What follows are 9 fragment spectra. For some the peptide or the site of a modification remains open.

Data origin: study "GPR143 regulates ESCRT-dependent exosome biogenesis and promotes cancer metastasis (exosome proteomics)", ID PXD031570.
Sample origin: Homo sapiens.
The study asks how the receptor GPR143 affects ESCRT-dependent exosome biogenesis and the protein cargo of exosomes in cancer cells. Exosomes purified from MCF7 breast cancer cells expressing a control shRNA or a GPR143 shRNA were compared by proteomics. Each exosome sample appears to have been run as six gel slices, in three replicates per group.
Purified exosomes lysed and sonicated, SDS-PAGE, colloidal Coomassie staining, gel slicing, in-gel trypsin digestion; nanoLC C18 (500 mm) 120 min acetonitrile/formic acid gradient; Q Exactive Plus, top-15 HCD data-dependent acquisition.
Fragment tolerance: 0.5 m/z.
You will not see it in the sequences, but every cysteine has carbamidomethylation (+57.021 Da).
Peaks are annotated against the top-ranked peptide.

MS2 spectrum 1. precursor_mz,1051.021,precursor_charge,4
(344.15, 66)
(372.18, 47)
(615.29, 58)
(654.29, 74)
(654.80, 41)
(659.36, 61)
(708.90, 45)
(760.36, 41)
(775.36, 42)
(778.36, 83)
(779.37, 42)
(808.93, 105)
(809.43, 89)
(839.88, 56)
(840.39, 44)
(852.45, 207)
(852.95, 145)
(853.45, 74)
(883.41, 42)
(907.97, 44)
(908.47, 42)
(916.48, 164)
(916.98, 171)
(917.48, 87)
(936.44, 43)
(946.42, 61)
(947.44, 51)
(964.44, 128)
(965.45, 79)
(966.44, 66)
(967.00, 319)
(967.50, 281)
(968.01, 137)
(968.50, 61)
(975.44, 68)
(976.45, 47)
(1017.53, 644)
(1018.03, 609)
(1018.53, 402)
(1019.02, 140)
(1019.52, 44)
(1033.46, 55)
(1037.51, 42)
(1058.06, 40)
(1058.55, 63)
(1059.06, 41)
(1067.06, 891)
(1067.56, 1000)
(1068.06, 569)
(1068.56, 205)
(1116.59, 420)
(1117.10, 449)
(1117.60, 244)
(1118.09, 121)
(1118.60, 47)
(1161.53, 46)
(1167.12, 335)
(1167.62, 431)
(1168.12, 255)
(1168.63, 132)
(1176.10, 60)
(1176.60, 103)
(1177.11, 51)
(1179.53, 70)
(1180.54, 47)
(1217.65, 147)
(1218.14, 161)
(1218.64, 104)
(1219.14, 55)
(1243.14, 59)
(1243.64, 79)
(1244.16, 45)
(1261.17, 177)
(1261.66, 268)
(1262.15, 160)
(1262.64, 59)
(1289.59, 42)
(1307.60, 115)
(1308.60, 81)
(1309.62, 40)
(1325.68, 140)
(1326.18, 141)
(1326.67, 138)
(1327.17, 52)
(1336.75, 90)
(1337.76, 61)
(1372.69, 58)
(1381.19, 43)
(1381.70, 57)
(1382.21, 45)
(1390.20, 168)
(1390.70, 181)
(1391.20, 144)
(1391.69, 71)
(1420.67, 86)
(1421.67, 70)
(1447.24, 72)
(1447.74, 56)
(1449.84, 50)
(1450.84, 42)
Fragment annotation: none
Likeliest peptide: no confident match

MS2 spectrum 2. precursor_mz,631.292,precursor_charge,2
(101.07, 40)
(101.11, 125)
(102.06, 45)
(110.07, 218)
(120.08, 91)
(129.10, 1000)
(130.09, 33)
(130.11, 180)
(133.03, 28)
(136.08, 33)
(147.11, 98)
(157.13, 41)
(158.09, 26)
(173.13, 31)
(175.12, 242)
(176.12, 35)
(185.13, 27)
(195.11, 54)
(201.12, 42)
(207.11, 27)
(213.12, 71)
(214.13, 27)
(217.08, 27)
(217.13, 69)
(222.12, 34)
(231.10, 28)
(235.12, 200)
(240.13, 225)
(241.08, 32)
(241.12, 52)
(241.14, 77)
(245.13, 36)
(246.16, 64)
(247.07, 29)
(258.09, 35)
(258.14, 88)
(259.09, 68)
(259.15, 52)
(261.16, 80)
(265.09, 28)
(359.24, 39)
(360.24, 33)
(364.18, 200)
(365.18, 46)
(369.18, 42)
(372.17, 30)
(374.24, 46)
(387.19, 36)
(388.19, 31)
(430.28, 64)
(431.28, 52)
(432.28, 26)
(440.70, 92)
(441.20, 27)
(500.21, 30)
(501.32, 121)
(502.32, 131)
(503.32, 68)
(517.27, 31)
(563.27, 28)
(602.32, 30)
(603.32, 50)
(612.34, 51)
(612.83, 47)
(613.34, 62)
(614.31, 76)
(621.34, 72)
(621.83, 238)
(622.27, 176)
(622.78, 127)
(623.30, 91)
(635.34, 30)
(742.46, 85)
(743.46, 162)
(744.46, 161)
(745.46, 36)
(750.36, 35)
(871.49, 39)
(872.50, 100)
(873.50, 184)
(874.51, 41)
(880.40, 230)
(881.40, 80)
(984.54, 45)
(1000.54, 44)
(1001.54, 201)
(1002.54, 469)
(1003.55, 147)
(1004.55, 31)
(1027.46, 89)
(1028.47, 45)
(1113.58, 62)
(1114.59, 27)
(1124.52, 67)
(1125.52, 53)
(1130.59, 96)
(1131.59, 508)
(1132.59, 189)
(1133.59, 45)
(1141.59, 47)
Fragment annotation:
147.11 y1 +K
503.32 y3 +Y(+79.97)L
744.46 y6 +LGA
872.50 y7 +Q
1131.59 y9 +VC
517.27 b4
1001.54 b8
129.10 y1-H2O
614.31 y5-NH3
1113.58 y9-H2O
500.21 b4-NH3
612.34 b5-H2O
201.12 a2
602.32 a5
621.83 prec-H2O^2
745.46 y6 iso1
1132.59 y9 iso1
Likeliest peptide: EVCQLGAY(+79.97)LK at M+1
Probability: 70%
Other possibilities: something unlisted (30%)

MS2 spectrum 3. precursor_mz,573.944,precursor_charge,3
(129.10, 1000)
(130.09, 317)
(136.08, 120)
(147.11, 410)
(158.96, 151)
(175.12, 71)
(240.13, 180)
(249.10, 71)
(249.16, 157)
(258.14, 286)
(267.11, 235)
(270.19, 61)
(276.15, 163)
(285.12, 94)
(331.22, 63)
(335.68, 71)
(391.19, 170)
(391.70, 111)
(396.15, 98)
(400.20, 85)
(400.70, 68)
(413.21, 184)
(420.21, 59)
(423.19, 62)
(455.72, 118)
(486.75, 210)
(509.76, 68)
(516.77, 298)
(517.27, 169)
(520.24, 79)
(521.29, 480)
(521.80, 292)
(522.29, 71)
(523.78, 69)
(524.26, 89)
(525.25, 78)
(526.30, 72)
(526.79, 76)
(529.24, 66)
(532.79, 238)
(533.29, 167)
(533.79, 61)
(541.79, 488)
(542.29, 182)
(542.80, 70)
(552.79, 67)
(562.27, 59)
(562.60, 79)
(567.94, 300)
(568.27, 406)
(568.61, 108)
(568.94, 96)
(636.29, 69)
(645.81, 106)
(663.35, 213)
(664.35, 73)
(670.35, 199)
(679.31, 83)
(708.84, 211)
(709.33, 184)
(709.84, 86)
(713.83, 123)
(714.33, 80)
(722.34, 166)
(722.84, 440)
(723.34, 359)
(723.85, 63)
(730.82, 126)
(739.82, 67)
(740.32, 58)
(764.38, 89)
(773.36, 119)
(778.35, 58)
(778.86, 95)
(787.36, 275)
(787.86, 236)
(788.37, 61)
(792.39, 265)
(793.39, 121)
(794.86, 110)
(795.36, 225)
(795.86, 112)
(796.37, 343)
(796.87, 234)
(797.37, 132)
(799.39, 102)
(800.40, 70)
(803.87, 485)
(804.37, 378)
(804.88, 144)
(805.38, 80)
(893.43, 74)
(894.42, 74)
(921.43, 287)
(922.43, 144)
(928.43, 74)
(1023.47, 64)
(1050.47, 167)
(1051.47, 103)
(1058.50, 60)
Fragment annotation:
147.11 y1 +K
670.35 y5
335.68 y5^2
400.20 y6^2 +Q
796.37 y12^2
921.43 b7
722.84 b11^2
129.10 y1-H2O
258.14 y2-NH3
567.94 prec-H2O^3
922.43 b7 iso1
Likeliest peptide: QLFCDEKQTT(+79.97)LKK at M+1
Probability: 20%
Other possibilities: QLFCDEKQT(+79.97)TLKK at M+1 (15%); something unlisted (65%)
Localization is not certain.

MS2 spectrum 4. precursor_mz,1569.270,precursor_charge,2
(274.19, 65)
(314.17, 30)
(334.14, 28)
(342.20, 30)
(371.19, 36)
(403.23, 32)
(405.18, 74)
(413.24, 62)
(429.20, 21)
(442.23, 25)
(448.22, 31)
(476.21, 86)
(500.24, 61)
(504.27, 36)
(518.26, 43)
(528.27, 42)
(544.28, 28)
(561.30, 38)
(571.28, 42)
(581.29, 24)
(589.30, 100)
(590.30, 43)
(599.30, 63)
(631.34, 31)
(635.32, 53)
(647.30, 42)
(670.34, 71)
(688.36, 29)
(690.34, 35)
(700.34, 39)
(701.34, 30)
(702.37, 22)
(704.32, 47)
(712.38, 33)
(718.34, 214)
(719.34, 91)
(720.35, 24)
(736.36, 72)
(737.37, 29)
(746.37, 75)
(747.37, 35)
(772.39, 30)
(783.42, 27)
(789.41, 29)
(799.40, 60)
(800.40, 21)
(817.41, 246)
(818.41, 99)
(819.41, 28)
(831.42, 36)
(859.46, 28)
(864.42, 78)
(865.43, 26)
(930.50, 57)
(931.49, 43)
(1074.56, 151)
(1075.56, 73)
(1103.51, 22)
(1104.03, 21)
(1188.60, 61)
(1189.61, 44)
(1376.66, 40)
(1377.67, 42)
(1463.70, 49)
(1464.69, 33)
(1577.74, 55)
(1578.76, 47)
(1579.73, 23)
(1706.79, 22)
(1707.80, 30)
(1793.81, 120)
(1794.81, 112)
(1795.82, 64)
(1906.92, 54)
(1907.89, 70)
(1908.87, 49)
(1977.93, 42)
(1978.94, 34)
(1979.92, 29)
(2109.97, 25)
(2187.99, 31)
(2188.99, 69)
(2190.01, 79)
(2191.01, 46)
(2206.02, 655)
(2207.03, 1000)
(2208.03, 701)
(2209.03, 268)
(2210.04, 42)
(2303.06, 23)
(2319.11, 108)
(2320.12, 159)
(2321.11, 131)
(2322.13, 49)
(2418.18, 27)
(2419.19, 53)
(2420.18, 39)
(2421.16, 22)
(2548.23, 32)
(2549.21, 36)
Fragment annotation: none
Likeliest peptide: unidentified

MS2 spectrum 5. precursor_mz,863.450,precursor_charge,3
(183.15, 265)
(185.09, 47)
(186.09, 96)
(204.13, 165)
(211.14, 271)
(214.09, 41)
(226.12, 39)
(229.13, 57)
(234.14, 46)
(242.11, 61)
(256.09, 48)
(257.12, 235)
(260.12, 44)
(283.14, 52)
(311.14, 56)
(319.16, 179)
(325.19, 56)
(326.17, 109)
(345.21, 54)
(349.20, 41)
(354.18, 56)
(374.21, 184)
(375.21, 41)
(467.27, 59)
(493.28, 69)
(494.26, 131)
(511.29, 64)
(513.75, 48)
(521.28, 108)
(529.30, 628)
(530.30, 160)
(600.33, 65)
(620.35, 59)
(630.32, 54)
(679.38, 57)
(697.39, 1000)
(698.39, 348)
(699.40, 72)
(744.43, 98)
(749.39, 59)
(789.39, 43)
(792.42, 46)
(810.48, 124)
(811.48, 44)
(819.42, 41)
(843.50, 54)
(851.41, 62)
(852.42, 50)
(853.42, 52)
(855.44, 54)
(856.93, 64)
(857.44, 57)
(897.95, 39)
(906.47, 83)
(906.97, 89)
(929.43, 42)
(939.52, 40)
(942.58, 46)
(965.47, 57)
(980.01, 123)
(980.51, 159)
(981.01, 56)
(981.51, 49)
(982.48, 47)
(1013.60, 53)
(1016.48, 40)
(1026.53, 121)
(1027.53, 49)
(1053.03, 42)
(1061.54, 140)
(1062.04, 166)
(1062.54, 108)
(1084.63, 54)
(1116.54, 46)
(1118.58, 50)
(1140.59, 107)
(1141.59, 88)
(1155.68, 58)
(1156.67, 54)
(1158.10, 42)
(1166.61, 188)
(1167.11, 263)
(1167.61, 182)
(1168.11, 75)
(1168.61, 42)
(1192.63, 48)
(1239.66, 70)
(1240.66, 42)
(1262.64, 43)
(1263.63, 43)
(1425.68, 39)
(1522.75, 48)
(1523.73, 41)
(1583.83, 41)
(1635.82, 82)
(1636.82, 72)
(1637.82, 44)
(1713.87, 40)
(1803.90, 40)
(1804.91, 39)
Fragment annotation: none
Likeliest peptide: none found

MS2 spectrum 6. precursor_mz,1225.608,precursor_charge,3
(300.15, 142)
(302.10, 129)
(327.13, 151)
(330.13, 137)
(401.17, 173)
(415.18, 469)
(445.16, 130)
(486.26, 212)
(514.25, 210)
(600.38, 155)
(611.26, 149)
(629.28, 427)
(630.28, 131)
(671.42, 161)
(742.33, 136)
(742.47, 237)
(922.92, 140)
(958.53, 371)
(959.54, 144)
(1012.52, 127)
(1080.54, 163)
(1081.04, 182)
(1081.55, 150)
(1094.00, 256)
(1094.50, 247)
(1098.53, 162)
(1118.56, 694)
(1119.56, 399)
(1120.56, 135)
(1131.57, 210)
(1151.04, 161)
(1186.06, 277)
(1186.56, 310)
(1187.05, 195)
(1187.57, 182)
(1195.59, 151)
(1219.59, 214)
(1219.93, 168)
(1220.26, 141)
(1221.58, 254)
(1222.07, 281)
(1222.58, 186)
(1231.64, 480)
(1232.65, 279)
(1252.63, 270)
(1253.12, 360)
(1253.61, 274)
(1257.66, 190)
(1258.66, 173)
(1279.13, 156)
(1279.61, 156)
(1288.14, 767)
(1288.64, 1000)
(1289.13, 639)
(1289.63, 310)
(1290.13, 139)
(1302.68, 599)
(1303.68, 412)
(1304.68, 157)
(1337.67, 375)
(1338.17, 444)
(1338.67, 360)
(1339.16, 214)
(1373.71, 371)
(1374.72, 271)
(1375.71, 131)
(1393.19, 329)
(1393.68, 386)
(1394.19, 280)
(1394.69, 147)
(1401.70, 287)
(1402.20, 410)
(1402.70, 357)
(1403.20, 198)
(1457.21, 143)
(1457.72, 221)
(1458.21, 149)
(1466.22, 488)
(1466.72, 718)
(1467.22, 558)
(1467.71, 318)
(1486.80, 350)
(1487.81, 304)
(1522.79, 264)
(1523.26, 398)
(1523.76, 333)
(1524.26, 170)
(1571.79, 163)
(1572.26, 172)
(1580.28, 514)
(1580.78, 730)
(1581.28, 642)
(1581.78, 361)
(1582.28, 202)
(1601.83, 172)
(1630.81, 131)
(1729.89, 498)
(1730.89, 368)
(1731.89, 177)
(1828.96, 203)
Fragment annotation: none
Likeliest peptide: unidentified

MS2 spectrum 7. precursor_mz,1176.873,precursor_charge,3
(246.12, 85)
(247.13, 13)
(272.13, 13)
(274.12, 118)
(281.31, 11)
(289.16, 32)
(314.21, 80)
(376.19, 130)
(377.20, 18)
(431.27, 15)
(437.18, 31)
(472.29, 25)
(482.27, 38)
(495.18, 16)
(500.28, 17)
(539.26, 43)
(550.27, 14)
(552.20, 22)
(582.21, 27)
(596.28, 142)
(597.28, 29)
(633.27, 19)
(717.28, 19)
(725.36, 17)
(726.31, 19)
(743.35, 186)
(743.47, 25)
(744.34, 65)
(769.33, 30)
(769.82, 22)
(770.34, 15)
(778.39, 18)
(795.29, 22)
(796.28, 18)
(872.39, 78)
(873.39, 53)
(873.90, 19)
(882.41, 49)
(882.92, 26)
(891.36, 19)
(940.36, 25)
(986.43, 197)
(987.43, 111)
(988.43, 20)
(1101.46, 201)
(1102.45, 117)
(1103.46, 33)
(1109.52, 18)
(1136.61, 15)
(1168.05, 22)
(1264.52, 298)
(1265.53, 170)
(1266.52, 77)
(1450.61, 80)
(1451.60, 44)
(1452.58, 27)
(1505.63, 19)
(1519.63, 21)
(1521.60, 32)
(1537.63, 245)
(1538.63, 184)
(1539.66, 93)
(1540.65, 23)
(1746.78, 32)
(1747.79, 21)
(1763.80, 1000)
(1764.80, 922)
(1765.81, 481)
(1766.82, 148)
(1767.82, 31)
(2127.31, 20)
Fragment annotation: none
Likeliest peptide: no confident match

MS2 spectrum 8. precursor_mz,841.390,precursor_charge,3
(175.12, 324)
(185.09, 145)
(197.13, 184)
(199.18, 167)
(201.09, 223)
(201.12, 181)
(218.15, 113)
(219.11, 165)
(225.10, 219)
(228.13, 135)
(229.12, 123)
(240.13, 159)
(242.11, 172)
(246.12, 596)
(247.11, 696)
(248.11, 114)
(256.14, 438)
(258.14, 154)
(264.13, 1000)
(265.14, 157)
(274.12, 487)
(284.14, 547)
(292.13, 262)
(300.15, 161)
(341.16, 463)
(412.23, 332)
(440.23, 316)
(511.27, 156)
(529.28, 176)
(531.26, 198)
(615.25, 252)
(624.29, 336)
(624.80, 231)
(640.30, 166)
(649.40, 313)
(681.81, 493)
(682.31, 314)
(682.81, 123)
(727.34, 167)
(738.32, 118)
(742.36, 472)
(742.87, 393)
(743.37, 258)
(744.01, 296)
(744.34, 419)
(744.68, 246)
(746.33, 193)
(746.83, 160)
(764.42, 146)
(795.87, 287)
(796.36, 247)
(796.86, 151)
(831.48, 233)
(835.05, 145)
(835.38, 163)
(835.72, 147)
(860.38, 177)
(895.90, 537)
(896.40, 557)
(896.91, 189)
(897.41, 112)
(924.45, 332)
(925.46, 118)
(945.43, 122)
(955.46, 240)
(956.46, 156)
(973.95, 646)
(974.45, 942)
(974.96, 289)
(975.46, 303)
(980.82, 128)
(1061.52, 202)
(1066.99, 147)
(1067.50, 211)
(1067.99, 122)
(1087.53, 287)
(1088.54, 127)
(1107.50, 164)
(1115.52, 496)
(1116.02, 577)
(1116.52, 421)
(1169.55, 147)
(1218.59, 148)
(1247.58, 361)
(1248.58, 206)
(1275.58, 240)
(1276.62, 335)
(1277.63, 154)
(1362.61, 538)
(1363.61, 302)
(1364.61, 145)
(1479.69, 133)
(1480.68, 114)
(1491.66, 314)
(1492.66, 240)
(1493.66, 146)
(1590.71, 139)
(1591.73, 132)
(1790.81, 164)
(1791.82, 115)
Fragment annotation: none
Likeliest peptide: no confident match

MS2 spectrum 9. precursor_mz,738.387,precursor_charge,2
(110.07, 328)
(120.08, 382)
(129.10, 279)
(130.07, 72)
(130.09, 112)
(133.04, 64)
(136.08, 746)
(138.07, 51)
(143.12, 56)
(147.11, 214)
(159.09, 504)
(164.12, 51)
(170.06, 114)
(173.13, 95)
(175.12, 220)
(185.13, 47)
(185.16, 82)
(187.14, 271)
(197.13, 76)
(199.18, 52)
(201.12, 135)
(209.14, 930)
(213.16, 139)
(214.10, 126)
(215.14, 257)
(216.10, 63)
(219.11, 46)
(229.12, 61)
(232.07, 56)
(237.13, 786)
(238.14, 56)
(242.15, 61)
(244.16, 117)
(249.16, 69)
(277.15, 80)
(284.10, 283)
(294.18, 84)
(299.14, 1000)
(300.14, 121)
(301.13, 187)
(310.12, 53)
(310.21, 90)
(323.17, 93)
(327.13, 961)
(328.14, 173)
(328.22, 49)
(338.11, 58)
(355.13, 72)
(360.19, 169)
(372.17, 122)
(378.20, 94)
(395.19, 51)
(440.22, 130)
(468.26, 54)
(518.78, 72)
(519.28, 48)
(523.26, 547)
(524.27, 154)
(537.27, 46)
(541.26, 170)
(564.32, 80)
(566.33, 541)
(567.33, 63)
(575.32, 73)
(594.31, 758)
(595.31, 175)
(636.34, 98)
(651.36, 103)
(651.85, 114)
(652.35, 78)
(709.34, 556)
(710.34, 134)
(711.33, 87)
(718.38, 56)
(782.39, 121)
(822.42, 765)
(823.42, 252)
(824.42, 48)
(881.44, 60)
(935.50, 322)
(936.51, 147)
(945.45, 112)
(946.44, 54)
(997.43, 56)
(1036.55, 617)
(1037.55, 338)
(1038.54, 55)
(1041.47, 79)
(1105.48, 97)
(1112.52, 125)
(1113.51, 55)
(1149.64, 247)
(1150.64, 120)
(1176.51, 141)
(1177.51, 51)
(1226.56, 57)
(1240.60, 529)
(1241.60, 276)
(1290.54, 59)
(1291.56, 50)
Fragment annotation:
147.11 y1 +K
566.33 y4 +AS(+79.97)T(+79.97)
299.14 b3 +KGL
129.10 y1-H2O
310.21 y2-H2O
468.26 y4-H3PO4
567.33 y4 iso1
Likeliest peptide: KGLLKLLSGAS(+79.97)T(+79.97)K
Probability: 30%
Other possibilities: KGLLKLLS(+79.97)GAST(+79.97)K (20%); something unlisted (50%)
Localization is not certain.